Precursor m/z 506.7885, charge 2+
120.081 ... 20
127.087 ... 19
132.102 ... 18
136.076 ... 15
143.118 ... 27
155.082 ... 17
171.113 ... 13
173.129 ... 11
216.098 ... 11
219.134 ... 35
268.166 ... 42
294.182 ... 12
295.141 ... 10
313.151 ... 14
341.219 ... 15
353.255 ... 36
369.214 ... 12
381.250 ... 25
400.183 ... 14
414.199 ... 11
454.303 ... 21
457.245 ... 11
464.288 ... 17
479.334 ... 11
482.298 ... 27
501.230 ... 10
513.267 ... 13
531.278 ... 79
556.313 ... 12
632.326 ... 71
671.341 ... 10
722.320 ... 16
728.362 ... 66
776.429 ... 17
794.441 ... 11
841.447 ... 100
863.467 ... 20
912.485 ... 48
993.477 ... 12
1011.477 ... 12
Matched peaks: 127.087 (a2+), 132.102 (y1+), 155.082 (b2+), 216.098 (internal SQ), 219.134 (y2+), 268.166 (b3+), 295.141 (internal PSQ-H2O), 313.151 (internal PSQ), 353.255 (a4+), 381.250 (b4+), 400.183 (internal PSQS), 414.199 (internal TPSQ), 454.303 (a5+), 464.288 (b5-H2O+), 482.298 (b5+), 513.267 (y5-H2O+), 531.278 (y5+), 632.326 (y6+), 776.429 (b8-H2O+), 794.441 (b8+), 863.467 (b9-H2O+)
Proposed peptide: GPLLTPSQSL - confident
Chemical formula: C45H77N11O15
Calculated mass: 1011.5601 Da
Intensity explained: 55%
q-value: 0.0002
Source protein: BTB/POZ domain-containing protein KCTD12 (KCTD12, Q96CX2)
Position in protein: 192-201
Species: Homo sapiens
Neutral mass: 1011.562 Da
Further peaks fit a co-eluting peptide: VAIGDVYFK, 2+, precursor 506.28. Ions: 171.113 (b2+), 294.182 (y2+), 341.219 (b4+), 457.245 (y3+), 556.313 (y4+), 671.341 (y5+), 728.362 (y6+), 841.447 (y7+), 912.485 (y8+)

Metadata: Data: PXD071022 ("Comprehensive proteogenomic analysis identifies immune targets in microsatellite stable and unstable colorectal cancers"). The specimen is from Homo sapiens. The sample: material: primary tumor tissue (colon); clinical group: gastrointestinal stromal tumor; extract: HLA class I peptides (W6/32 immunoprecipitation). Note that the peptides were measured with no protease digestion. Mass spectrometer: Orbitrap Ascend.